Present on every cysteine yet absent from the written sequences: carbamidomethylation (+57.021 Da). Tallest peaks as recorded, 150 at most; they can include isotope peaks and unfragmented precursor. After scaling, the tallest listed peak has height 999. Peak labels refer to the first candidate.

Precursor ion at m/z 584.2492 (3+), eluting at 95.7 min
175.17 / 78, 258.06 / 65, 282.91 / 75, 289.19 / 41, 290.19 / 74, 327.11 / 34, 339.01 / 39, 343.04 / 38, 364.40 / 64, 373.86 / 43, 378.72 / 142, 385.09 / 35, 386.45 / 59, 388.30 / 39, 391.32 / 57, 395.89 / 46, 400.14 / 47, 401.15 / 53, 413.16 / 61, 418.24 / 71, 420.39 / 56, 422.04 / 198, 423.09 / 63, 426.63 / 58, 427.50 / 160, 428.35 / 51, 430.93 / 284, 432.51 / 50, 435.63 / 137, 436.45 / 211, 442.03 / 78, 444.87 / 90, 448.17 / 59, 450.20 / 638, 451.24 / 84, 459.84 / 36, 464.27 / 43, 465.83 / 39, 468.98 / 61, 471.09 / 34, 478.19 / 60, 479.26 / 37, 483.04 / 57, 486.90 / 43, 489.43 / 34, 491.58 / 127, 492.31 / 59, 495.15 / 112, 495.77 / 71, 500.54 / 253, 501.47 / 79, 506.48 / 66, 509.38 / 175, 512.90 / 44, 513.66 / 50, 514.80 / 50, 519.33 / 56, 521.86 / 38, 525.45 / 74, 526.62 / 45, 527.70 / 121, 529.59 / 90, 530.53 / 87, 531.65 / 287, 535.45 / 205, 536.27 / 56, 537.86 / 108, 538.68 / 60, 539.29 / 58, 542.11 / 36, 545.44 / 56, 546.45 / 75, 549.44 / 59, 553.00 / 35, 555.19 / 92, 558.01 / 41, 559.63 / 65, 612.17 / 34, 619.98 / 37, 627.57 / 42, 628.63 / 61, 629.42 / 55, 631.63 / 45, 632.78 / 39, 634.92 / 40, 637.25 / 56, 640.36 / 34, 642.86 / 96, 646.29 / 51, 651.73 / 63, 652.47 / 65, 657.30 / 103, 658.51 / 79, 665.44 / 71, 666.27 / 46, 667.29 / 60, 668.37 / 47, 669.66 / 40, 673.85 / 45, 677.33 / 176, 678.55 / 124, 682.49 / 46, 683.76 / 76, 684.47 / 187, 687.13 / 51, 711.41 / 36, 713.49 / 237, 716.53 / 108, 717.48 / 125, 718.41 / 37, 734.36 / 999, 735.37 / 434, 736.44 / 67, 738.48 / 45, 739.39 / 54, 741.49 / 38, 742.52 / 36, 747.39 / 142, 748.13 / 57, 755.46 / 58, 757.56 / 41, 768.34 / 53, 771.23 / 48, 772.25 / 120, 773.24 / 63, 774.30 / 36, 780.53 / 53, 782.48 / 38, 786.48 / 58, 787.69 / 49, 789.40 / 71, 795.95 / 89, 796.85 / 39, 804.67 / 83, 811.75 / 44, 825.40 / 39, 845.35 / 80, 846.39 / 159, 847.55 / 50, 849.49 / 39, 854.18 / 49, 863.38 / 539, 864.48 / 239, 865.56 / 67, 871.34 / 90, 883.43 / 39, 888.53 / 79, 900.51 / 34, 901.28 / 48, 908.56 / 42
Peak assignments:
| m/z | ion |
|---|---|
| 175.17 | y1 |
| 258.06 | b2 |
| 290.19 | y2 |
| 418.24 | b3 |
| 444.87 | b7++ |
| 450.20 | y3 |
| 451.24 | y3 isotope |
| 509.38 | b8++ |
| 537.86 | b9++ |
| 657.30 | b5-H2O |
| 677.33 | y5 |
| 734.36 | y6 |
| 735.37 | y6 isotope |
| 747.39 | y12++ |
| 772.25 | b6-NH3 |
| 773.24 | b6-NH3 isotope |
| 795.95 | y13++ |
| 863.38 | y7 |
| 864.48 | y7 isotope |
ID: CPCKENVEGNLCDR, 99%
Mods: only the fixed ones | Chemical formula: C67H111N23O26S3 | Theoretical neutral mass: 1749.7233 Da | Bonds covered: 9 of 13 | Taxon: Homo sapiens | Neutral mass: 1749.726 Da

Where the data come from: The material is from Homo sapiens. Conditions of this sample: material: testis decellularized extracellular matrix; clinical group: idiopathic non-obstructive azoospermia; extract: urea/thiourea/CHAPS/Zwittergent solubilized ECM proteins, tryptic FASP digest. Peptides were produced with trypsin as the protease. Mass spectrometer: LTQ Orbitrap. Low-resolution MS/MS; allow 0.5 m/z on fragment masses.